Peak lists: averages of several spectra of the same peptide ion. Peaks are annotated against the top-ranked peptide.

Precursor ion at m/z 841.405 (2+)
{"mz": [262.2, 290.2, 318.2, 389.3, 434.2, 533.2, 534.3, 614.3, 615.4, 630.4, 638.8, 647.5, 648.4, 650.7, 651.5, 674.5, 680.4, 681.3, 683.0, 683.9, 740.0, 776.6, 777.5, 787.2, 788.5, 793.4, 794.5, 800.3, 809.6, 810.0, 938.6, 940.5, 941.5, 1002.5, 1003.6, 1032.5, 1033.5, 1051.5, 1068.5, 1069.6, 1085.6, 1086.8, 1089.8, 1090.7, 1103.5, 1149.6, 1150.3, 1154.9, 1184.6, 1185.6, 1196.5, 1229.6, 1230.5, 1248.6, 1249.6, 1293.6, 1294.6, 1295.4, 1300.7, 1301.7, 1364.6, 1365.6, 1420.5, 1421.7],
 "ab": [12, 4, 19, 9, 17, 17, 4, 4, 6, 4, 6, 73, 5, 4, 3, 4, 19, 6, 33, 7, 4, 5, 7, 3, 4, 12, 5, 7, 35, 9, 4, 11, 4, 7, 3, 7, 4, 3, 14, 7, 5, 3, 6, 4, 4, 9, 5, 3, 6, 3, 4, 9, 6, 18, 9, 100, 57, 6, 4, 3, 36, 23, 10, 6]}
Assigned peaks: 262.2 = y2; 290.2 = a3; 318.2 = b3; 389.3 = b4; 434.2 = y4; 533.2 = y5; 534.3 = y5 13C; 614.3 = b6; 647.5 = y11²⁺; 680.4 = y6; 681.3 = y6 13C; 683.0 = y12²⁺; 793.4 = y7; 794.5 = y7 13C; 940.5 = y8; 941.5 = y8 13C; 1002.5 = b9; 1003.6 = b9 13C; 1051.5 = y9-NH3; 1068.5 = y9; 1069.6 = y9 13C; 1149.6 = b10; 1196.5 = y10; 1248.6 = b11; 1249.6 = b11 13C; 1293.6 = y11; 1294.6 = y11 13C; 1364.6 = y12; 1365.6 = y12 13C; 1420.5 = b13; 1421.7 = b13 13C
Peptide candidates:
1) M[Oxidation]GIAPQQM[Oxidation]LFVGDSR (confident)
PTMs: oxidation on M1 and oxidation on M8 | Monoisotopic mass: 1680.7964 Da | Share of listed intensity explained: 73% | Bond coverage: 10 of 14 | Protein match: Phosphoglycolate phosphatase (gph, P32662) | Taxon: Escherichia coli

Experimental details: The biological material was derived from Escherichia coli. Fragmentation mode: CID. Low-resolution MS/MS; allow 0.5 m/z on fragment masses.